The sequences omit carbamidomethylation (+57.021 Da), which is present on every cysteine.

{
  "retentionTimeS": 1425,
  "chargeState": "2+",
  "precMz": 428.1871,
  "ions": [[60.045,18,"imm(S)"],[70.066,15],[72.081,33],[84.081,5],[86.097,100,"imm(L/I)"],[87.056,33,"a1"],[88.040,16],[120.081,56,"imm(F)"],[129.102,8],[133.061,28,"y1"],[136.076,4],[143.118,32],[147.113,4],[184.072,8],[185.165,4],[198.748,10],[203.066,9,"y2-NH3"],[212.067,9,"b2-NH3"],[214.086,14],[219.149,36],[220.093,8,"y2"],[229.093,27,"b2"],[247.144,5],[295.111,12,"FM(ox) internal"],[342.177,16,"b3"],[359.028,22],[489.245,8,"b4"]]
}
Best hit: NNIFM(ox)SN
P(correct): 0.99
Modified residues: oxidation on M5; Molecular formula: C35H54N10O13S; Monoisotopic mass: 854.3593 Da; Bonds covered: 5 of 6; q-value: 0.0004; Protein match: Myeloperoxidase (MPO, P05164); Protein's organism: Homo sapiens; Observed mass: 854.360 Da; Order not fixed by the main ion series: none

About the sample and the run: The analysed material came from Homo sapiens. The protease used was trypsin. Instrument used: Q Exactive.